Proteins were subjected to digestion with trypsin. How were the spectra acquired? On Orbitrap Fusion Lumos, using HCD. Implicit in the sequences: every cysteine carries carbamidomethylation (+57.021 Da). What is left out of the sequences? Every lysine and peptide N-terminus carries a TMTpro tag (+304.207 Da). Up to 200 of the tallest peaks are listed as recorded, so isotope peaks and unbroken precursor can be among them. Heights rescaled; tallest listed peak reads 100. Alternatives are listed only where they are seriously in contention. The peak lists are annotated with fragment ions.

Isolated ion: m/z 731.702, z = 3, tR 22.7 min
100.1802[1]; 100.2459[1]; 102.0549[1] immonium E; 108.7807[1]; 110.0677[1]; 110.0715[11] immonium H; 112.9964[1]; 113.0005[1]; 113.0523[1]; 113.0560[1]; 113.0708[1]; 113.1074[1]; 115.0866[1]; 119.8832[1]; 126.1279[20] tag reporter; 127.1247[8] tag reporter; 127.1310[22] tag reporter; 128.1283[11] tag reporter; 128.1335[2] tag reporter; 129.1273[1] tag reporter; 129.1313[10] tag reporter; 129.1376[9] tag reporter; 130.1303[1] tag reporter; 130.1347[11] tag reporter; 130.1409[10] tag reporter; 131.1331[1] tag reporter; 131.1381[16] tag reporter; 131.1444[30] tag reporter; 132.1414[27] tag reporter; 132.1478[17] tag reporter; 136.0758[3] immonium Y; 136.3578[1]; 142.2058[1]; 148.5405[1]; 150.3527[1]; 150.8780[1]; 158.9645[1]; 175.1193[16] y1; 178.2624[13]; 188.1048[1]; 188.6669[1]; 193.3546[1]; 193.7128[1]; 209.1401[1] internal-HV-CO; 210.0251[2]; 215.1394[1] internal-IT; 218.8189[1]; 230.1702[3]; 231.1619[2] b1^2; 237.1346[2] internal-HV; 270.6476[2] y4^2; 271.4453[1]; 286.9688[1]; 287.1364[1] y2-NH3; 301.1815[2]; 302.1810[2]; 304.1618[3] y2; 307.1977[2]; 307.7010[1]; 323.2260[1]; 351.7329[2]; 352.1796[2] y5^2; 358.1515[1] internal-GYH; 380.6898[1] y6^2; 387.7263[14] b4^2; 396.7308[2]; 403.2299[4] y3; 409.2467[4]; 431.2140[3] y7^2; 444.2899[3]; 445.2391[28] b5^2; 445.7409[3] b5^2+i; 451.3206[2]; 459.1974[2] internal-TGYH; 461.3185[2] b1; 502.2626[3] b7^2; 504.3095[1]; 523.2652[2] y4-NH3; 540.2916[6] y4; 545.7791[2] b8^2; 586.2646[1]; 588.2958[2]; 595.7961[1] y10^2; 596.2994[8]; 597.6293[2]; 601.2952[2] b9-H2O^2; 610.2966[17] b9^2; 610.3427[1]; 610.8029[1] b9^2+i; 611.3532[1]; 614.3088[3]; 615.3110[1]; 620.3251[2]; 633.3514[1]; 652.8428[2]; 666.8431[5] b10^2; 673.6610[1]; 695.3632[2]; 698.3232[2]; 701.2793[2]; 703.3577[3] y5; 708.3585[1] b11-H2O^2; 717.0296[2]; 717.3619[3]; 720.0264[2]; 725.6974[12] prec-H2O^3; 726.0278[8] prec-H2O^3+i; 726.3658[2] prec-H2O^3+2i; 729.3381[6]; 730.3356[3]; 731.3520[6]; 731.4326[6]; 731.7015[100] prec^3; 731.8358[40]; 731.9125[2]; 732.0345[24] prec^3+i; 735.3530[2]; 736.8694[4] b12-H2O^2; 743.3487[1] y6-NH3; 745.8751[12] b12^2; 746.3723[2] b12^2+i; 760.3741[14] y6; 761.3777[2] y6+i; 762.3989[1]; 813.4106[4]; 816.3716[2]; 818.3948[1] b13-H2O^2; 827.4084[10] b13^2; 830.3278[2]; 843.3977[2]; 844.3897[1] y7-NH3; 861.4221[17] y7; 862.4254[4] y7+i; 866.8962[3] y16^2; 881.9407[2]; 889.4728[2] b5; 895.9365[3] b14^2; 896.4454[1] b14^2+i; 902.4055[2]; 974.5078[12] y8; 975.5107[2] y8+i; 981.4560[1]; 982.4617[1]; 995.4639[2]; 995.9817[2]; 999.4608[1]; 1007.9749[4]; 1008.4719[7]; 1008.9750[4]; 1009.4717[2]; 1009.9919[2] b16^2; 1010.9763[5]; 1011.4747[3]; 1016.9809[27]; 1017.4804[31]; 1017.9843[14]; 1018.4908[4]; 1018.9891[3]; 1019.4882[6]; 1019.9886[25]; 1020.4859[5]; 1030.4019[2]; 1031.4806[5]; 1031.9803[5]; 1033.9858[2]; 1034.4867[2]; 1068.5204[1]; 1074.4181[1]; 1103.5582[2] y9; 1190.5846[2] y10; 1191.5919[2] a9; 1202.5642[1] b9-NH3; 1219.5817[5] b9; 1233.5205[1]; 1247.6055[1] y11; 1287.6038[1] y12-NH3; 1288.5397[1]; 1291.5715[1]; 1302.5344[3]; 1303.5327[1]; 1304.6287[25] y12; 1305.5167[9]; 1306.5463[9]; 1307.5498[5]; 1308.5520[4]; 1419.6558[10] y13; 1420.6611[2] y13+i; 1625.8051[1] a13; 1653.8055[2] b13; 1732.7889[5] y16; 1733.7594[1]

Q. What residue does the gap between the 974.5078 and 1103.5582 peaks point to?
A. The gap is 129.0504, which matches glutamate (E), residue mass 129.0426.

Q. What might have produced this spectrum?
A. {"RPTDDGGSEITGYHVER": "99%"}

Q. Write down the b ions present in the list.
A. b1, b4, b5, b7, b8, b9, b10, b12, b13, b14 and b16.

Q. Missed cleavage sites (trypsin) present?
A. There are none.